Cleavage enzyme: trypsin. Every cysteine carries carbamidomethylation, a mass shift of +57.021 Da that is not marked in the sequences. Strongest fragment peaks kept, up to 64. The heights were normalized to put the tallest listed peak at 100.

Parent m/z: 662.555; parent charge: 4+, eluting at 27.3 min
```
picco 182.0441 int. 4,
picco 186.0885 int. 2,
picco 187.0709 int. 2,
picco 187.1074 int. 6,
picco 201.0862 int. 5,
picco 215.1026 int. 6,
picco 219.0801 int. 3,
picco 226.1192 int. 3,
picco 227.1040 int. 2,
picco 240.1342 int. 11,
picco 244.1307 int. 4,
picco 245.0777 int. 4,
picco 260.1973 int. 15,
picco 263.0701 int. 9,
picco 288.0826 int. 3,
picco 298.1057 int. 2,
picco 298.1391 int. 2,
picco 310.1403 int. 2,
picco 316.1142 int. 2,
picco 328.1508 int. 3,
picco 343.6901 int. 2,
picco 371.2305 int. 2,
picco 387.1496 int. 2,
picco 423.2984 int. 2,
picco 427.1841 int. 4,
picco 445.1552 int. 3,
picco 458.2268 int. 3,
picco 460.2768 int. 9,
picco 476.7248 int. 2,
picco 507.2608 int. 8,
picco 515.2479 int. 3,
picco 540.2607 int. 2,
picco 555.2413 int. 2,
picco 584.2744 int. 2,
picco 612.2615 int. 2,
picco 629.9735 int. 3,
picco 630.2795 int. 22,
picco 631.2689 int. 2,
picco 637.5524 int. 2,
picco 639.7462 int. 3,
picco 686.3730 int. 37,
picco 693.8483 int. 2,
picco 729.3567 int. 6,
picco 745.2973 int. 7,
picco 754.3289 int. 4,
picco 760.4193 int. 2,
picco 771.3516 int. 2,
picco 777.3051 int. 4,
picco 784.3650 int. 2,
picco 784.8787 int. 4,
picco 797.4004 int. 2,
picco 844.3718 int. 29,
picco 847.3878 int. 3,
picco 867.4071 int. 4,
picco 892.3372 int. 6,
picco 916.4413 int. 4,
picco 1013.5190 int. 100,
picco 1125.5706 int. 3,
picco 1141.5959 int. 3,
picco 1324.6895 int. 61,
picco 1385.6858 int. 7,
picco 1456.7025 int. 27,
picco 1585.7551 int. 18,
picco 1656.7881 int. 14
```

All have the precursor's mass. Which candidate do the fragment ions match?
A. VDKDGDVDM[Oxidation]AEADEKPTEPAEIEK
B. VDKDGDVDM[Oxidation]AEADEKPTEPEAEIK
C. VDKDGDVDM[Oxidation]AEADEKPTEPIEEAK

Candidate B, VDKDGDVDM[Oxidation]AEADEKPTEPEAEIK. For the b and y ions, the match counts are 14 for A, 16 for B and 14 for C.

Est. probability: 0.99
Matched peaks: y9 (1013.5190) | y6 (686.3730) | b8 (844.3718) | y13 (1456.7025) | b6 (630.2795) | y14 (1585.7551) | y2 (260.1973) | y15 (1656.7881) | DM[Oxidation] internal (263.0701) | y4 (460.2768) | y9++ (507.2608) | y12 (1385.6858) | b14-NH3++ (745.2973) | a2 (187.1074) | b2 (215.1026) | AE internal (201.0862) | DK internal (244.1307) | DE internal (245.0777) | y14-NH3++ (784.8787) | EPEA internal (427.1841) | M[Oxidation]A internal (219.0801) | b4 (458.2268) | DGD internal (288.0826) | PTE internal (328.1508) | EADE internal (445.1552) | y10 (1141.5959) | b5 (515.2479) | b6-H2O (612.2615) | DGDV internal (387.1496) | PEA internal (298.1391) | y7-H2O (797.4004) | EP internal (227.1040) | y6++ (343.6901) | EAD-H2O internal (298.1057) | PTE-H2O internal (310.1403) | EAD internal (316.1142) | y3-H2O (371.2305) | AD internal (187.0709)